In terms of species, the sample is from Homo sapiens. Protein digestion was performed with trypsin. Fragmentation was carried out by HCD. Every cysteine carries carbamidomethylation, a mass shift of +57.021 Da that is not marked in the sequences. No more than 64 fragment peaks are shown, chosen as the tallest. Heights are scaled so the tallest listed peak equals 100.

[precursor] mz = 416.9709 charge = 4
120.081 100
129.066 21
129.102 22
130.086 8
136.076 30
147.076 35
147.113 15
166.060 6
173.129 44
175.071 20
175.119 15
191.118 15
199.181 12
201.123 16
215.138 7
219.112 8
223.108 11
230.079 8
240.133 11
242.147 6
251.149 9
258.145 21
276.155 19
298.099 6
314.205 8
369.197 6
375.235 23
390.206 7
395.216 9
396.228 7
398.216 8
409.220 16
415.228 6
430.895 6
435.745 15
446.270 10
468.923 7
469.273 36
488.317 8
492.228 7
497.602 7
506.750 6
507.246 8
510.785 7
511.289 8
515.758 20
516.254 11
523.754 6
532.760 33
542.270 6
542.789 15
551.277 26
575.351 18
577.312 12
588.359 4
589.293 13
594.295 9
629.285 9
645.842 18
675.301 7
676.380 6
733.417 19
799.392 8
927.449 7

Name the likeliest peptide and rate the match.
1. SSSLLIHQAVHTDEK (99%)

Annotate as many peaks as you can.
m/z 129.102: y1-H2O
m/z 130.086: y1-NH3
m/z 147.076: a2
m/z 147.113: y1
m/z 175.071: b2
m/z 258.145: y2-H2O
m/z 276.155: y2
m/z 314.205: SLL internal
m/z 409.220: AVHT internal
m/z 430.895: y11³⁺
m/z 492.228: y4
m/z 497.602: y13³⁺
m/z 523.754: y9-H2O²⁺
m/z 532.760: y9²⁺
m/z 589.293: y10²⁺
m/z 629.285: y5
m/z 645.842: y11²⁺
m/z 799.392: y7
m/z 927.449: y8

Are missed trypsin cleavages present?
Zero missed sites.

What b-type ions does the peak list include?
b2.

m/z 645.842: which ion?
mz=645.842; ion=y11²⁺; description=the last 11 residues (LIHQAVHTDEK), charge 2+